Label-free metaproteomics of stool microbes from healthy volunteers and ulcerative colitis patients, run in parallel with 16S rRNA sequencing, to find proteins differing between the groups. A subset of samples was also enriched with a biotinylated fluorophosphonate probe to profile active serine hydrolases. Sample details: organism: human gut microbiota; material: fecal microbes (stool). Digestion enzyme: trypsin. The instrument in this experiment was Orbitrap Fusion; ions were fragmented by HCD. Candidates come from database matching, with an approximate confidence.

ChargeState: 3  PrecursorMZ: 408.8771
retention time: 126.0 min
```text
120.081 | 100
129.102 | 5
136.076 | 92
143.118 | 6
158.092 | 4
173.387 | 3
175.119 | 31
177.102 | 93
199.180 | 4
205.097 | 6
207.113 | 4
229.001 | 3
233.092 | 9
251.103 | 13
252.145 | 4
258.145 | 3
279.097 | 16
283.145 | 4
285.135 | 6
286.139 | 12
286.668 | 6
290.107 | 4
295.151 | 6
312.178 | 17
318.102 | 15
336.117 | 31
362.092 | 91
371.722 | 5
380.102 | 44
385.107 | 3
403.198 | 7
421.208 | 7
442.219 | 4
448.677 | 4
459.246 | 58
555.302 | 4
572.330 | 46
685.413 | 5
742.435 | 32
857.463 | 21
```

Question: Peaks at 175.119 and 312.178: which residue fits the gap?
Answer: Gap 137.059: histidine (H), residue mass 137.059.

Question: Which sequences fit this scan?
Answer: GFYDGLIFHR
Estimated probability: 0.99

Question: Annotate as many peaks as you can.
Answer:
120.081,immonium F
177.102,a2+
136.076,immonium Y
459.246,y3+
572.330,y4+
742.435,y6+
175.119,y1+
336.117,internal YDG
857.463,y7+
312.178,y2+
279.097,internal YD
251.103,internal YD-CO
286.139,internal DGL
403.198,parent-NH3+++
295.151,y2-NH3+
285.135,internal FH
205.097,b2+
286.668,y4++
371.722,y6++
685.413,y5+
442.219,y3-NH3+
555.302,y4-NH3+
158.092,y1-NH3+

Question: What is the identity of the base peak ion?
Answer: m/z 120.081: immonium F, the immonium ion of phenylalanine.

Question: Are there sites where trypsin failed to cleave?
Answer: No, none.

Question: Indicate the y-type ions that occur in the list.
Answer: y1, y2, y3, y4, y5, y6 and y7.

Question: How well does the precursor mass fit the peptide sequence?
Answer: By calculation the m/z is 408.8769, which means an error of +0.6 ppm.